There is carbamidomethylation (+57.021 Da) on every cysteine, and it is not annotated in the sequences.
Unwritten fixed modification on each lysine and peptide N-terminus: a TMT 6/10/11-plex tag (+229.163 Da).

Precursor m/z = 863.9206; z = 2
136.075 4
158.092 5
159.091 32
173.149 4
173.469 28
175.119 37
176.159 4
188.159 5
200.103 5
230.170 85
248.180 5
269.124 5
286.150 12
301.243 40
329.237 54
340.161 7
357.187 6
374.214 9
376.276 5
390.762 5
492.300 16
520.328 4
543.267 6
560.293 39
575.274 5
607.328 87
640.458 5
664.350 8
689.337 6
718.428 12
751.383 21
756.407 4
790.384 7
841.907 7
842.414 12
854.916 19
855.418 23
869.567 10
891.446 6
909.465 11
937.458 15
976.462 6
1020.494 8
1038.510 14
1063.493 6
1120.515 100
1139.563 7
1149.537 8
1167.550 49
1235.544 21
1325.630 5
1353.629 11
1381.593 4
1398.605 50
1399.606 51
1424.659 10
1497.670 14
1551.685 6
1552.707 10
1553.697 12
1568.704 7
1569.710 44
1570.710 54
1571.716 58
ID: VYDGSWTEWAQR [firm, 99%]
Calculated mass: 1725.8314 Da; Error: -2.7 ppm; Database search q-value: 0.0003; Source protein: Thiosulfate sulfurtransferase-like protein (CTHT_0048050, G0SAW7); Measured neutral mass: 1725.827 Da; Order not fixed by the main ion series: none
Annotation:
136.075 4 imm. Y
158.092 5 y1-NH3
159.091 32 imm. W
173.149 4 none
173.469 28 none
175.119 37 y1
176.159 4 none
188.159 5 none
200.103 5 AQ internal
230.170 85 cleaved tag
248.180 5 none
269.124 5 none
286.150 12 y2-NH3
301.243 40 a1
329.237 54 b1
340.161 7 none
357.187 6 y3-NH3
374.214 9 y3
376.276 5 none
390.762 5 none
492.300 16 b2
520.328 4 none
543.267 6 y4-NH3
560.293 39 y4
575.274 5 none
607.328 87 b3
640.458 5 none
664.350 8 b4
689.337 6 y5
718.428 12 none
751.383 21 b5
756.407 4 none
790.384 7 y6
841.907 7 none
842.414 12 none
854.916 19 p-H2O^2
855.418 23 p-H2O^2 M+1
869.567 10 none
891.446 6 none
909.465 11 a6
937.458 15 b6
976.462 6 y7
1020.494 8 b7-H2O
1038.510 14 b7
1063.493 6 y8
1120.515 100 y9
1139.563 7 none
1149.537 8 b8-H2O
1167.550 49 b8
1235.544 21 y10
1325.630 5 a9
1353.629 11 b9
1381.593 4 none
1398.605 50 y11
1399.606 51 y11 M+1
1424.659 10 b10
1497.670 14 none
1551.685 6 none
1552.707 10 none
1553.697 12 none
1568.704 7 none
1569.710 44 none
1570.710 54 none
1571.716 58 none

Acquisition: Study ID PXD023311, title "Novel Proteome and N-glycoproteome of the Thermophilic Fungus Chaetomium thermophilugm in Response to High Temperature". Organism(s): Thermochaetoides thermophila. Experimental condition: strain: CGMCC 3.17990; material: mycelium; medium: CCM medium; time: 3 days growth; temperature: 30, 50 and 55 °C mixed in one TMT set; fraction: 4. Digested with trypsin. Mass spectrometer Q Exactive Plus, fragmentation HCD.